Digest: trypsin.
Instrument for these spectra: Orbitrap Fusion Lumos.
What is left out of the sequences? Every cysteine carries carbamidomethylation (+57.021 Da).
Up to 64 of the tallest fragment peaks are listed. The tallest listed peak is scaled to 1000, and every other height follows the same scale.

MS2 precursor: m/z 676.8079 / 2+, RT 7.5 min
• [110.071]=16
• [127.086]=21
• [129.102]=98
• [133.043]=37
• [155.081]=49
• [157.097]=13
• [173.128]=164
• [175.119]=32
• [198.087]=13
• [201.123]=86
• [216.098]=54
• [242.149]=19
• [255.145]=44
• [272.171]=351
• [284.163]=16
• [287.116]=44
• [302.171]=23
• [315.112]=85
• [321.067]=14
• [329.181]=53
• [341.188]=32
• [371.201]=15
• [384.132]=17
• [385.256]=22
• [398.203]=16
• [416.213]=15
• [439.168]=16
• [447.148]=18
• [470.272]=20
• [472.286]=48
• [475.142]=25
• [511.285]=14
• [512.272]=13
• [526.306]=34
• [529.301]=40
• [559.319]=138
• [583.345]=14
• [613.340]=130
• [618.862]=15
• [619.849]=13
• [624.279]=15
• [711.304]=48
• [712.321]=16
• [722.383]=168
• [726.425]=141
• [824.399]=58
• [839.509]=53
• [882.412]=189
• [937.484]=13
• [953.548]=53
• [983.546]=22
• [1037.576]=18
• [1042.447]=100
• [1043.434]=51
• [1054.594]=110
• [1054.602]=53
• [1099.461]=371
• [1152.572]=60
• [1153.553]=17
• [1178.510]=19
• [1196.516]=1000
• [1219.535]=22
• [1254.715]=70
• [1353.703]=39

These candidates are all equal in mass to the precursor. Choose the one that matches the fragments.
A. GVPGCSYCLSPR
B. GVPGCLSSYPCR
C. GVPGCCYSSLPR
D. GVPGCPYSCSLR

C

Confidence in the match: 0.99
What each peak is:
* 127.086 = PG-CO internal
* 129.102 = a2
* 133.043 = C(cam) immonium
* 155.081 = PG internal
* 157.097 = b2
* 173.128 = SL-CO internal
* 175.119 = y1
* 201.123 = SL internal
* 255.145 = y2-NH3
* 272.171 = y2
* 315.112 = PGC internal
* 321.067 = CC internal
* 385.256 = y3
* 472.286 = y4
* 475.142 = PGCC internal
* 559.319 = y5
* 722.383 = y6
* 882.412 = y7
* 1042.447 = y8
* 1099.461 = y9
* 1196.516 = y10